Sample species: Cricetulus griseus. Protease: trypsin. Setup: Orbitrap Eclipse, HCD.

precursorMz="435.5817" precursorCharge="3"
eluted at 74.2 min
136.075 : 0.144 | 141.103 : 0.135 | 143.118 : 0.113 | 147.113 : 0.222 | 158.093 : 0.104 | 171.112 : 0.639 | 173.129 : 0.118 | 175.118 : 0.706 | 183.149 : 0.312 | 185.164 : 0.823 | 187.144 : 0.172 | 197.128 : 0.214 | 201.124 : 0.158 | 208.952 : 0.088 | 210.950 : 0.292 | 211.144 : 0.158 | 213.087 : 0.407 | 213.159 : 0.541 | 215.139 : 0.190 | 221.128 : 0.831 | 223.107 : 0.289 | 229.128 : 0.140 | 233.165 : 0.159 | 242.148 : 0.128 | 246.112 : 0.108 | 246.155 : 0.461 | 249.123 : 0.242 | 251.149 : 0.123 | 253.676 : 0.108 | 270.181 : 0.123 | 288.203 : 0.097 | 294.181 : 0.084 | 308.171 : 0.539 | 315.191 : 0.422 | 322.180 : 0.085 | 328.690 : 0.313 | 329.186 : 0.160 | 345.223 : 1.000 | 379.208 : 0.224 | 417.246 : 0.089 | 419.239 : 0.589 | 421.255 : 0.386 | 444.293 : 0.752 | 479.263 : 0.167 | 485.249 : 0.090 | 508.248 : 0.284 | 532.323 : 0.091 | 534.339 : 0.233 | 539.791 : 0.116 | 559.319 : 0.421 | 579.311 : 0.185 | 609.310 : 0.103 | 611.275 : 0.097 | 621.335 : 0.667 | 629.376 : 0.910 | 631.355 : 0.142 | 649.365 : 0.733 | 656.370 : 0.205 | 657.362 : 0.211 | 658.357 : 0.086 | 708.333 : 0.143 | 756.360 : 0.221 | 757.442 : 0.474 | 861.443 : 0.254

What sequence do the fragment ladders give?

The 3+ precursor ion, m/z 435.5817, has neutral mass 1303.723 Da.

y series, read from the C-terminus, starting from water plus a proton (19.018):
y1 175.118: +156.100 = R
y2 246.155: +71.037 = A
y3 345.223: +99.068 = V
y4 444.293: +99.070 = V
y5 559.319: +115.026 = D
y6 656.370: +97.051 = P
From the last y ion to the intact peptide (MH+): 648.36 = a gap (residues unknown)

b series | from N-terminus | start H+ (1.007):
b2 171.112: +170.105 = a gap that fits A + V, or G + L/I (order open)
b3 308.171: +137.059 = H
b4 421.255: +113.084 = L/I
b5 534.339: +113.084 = L/I
b6 649.365: +115.026 = D
b8 861.443: +212.078 = a gap that fits D + P (order open)

These steps get as far as [gap 170.105]HLLDPDVVAR, leaving the gaps open. L stands for leucine or isoleucine, which have the same mass.

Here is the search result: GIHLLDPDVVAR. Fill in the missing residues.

- GI: calculated 170.106, observed 170.105
Whole peptide: calculated 1303.725 Da, measured 1303.723.

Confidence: secure
Peaks accounted for:
* 143.12 = a2
* 158.09 = y1-17
* 171.11 = b2
* 175.12 = y1
* 229.13 = y2-17
* 246.16 = y2
* 270.18 = internal-VVA
* 308.17 = b3
* 328.69 = y6^2+
* 345.22 = y3
* 421.26 = b4
* 444.29 = y4
* 479.26 = internal-HLLD
* 534.34 = b5
* 559.32 = y5
* 631.36 = b6-18
* 649.37 = b6
* 656.37 = y6
* 861.44 = b8